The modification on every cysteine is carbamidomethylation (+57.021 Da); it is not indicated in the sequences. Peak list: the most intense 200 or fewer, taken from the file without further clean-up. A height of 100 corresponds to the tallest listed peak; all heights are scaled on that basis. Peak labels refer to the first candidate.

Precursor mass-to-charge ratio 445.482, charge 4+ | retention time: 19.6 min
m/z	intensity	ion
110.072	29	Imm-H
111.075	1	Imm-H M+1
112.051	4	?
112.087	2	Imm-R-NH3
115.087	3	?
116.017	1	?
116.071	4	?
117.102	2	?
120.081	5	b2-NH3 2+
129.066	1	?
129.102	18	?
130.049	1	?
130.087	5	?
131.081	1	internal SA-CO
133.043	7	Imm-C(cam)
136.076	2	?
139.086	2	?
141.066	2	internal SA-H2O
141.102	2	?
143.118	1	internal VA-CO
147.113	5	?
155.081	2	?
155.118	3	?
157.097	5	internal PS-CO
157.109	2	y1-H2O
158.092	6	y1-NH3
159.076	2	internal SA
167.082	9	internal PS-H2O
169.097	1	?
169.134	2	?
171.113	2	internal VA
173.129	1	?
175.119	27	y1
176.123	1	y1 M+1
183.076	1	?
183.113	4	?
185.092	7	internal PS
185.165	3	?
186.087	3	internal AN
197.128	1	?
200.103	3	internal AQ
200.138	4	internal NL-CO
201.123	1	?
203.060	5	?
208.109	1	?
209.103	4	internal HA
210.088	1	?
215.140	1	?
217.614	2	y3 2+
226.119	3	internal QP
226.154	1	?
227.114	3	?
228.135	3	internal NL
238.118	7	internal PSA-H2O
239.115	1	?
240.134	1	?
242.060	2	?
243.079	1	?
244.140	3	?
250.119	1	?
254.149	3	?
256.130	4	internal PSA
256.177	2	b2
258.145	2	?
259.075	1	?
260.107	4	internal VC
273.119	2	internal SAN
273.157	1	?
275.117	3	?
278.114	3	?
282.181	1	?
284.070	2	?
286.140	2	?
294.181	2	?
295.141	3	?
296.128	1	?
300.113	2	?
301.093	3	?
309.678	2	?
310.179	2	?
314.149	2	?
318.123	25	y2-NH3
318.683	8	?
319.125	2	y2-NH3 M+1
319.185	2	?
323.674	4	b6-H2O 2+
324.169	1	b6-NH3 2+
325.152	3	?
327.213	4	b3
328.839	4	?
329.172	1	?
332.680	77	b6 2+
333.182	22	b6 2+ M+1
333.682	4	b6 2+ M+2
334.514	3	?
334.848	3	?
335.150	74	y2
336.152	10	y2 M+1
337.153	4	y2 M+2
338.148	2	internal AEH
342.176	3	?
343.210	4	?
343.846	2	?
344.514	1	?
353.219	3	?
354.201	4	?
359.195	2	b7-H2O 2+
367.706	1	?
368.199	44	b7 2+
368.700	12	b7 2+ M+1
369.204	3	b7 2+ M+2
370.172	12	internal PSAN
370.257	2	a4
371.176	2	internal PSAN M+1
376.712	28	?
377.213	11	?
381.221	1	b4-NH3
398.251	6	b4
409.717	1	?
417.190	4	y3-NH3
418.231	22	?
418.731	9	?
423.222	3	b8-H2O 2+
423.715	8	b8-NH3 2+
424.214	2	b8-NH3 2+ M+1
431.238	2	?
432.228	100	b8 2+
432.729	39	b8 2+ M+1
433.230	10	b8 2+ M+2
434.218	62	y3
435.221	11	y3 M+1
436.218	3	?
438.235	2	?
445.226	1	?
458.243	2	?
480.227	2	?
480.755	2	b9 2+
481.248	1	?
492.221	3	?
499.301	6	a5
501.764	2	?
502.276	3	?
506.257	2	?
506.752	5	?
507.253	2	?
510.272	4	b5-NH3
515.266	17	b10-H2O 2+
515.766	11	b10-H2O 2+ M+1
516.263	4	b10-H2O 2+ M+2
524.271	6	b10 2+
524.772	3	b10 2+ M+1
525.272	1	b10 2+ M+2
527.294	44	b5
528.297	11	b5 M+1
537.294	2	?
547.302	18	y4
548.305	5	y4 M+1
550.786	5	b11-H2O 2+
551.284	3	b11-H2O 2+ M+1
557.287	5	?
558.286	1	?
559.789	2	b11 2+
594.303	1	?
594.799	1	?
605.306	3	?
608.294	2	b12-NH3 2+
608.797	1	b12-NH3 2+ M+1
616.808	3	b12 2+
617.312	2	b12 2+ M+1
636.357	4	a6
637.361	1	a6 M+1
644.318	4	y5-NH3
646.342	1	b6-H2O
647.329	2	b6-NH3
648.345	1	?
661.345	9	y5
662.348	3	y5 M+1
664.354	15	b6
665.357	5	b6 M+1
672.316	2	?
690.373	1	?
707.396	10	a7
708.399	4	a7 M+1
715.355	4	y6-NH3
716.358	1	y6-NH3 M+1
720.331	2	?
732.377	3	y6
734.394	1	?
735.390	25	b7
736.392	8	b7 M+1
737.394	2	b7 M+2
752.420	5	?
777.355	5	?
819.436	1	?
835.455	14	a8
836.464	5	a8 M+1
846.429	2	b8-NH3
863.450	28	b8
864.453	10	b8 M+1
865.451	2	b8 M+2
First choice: RVAAEHAQPSANLVCR 99%
Chemical formula: C73H123N27O23S; Matched intensity: 77%; Bonds covered: 14 of 15

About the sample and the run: Recorded for this sample: run type: standard. Spectra were acquired by HCD fragmentation. The sample consists of synthetic peptides.